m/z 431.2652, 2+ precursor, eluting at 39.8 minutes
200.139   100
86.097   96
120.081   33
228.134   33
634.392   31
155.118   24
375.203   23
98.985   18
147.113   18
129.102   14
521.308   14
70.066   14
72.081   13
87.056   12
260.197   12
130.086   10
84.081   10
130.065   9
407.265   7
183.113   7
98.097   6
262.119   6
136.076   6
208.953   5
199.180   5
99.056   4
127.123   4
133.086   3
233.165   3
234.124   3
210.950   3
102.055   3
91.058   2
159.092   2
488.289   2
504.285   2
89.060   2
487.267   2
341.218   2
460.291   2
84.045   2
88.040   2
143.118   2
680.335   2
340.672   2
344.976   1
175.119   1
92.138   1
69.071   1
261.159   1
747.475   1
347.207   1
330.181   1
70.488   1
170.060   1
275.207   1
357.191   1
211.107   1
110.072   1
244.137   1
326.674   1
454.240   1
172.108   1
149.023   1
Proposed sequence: [+57.0215]-GLINFIK
Conf.: high
PTMs: carbamidomethylation on the N-terminus; Elemental formula: C41H68N10O10; Monoisotopic mass: 860.5120 Da; Precursor mass error: +4.5 ppm; Matched intensity: 72%; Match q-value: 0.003; Measured neutral mass: 860.516 Da; Order not shown by the fragments: none
Peak annotations:
  84.081 immonium K-NH3
  86.097 immonium L/I
  87.056 a1
  120.081 immonium F
  129.102 y1-H2O
  130.086 y1-NH3
  147.113 y1
  200.139 a2
  228.134 b2
  234.124 int. NF-CO
  260.197 y2
  261.159 y4++
  262.119 int. NF
  341.218 b3
  375.203 int. INF
  407.265 y3
  488.289 int. LINF
  504.285 y4-NH3
  521.308 y4
  634.392 y5
  747.475 y6

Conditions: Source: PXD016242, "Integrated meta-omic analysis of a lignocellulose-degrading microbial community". Experimental condition: organism: SEM1b microbial consortium (Ruminiclostridium thermocellum, Coprothermobacter proteolyticus, Methanothermobacter thermautotrophicus and others); material: cells from culture; medium: spruce cellulose medium; time: 23 h. Proteolytic enzyme: trypsin. For these measurements the instrument was Q Exactive and fragmentation was done by HCD.